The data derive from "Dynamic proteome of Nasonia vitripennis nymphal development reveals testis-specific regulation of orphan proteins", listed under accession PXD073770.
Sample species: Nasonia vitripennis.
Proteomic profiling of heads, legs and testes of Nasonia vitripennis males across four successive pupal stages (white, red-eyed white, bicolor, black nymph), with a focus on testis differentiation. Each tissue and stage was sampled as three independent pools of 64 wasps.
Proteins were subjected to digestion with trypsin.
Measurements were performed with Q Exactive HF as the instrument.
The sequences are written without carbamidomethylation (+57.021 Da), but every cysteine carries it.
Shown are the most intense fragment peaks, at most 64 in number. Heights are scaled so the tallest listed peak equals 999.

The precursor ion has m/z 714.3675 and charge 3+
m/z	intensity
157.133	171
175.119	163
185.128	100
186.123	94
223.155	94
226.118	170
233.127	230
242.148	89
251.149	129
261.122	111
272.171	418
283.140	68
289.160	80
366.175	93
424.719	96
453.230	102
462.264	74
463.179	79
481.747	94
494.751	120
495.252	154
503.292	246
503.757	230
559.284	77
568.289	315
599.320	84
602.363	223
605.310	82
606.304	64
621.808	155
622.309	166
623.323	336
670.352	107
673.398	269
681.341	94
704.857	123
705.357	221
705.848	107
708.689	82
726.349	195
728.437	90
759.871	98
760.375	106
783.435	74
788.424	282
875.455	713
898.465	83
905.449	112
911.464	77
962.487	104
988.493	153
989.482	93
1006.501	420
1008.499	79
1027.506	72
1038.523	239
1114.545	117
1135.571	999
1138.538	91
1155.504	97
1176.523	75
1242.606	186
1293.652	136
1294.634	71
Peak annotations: {"y1 +R": 175.119, "y4 +SQL": 503.292, "y5 +V": 602.363, "y6 +A": 673.398, "y7 +D": 788.424, "y8 +S": 875.455, "y9 +Y": 1038.523, "y10 +P": 1135.571, "y10 2+": 568.289, "y12 +GT": 1293.652, "y14 2+ +PQ": 759.871, "b6": 623.323, "b8 2+ +PQ": 424.719, "b9 +G": 905.449, "b9 2+": 453.230, "b10 +T": 1006.501, "b10 2+": 503.757, "y10-H2O 2+": 559.284, "b6-H2O": 605.310, "b6-NH3": 606.304, "b10-H2O": 988.493, "b10-NH3": 989.482, "b10-H2O 2+": 494.751, "p-NH3 3+": 708.689, "int. QP": 226.118, "int. PY-CO": 233.127, "int. QL": 242.148, "int. PY": 261.122, "int. PQG": 283.140, "int. PYSD": 463.179, "y14 2+ isotope": 760.375}
What it could be:
1) KTGHAQPQGTPYSDAVSQLR: firm
Backbone bonds with an ion: 11 of 19
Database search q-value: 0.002
Source protein: Uncharacterized protein (A0A7M7G0T6)
Location: 88-107
Species: Nasonia vitripennis
Measured neutral mass: 2140.081 Da
Stretches of unproven order: K1-Q6, P7-Q8, S17-L19